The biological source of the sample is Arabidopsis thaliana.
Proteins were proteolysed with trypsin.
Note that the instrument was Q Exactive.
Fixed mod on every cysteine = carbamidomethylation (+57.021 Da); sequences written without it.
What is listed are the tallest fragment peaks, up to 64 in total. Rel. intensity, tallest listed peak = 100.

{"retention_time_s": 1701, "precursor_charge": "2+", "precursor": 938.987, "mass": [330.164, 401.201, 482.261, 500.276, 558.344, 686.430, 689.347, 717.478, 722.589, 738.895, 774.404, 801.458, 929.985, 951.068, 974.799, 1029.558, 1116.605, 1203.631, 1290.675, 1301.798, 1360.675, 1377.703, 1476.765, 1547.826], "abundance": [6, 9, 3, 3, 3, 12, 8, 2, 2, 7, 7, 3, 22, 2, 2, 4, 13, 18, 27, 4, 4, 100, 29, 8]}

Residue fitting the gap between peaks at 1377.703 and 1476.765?
gap=99.062; residue=valine (V); residue mass=99.068

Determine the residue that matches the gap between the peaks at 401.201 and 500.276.
The difference is 99.075, which corresponds to valine (V), residue mass 99.068.

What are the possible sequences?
{"ESLAVSSSSVEDKGNVLR": "99%"}

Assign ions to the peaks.
558.344 is y5; 686.430 is y6; 801.458 is y7; 1029.558 is y9; 1116.605 is y10; 1203.631 is y11; 1290.675 is y12; 1377.703 is y13; 689.347 is y13 2+; 1476.765 is y14; 738.895 is y14 2+; 1547.826 is y15; 774.404 is y15 2+; 330.164 is b3; 401.201 is b4; 500.276 is b5; 1360.675 is y13-NH3; 482.261 is b5-H2O; 929.985 is p-H2O 2+

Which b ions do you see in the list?
b3, b4 and b5.

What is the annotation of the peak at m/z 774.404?
For m/z 774.404, the assignment is y15 2+: the last 15 residues (AVSSSSVEDKGNVLR), charge 2+.

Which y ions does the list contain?
y5, y6, y7, y9, y10, y11, y12, y13, y14 and y15.

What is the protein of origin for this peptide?
Indole-3-glycerol phosphate synthase, chloroplastic (IGPS, P49572), residues 60 to 77; number of other genes with the same peptide: 4.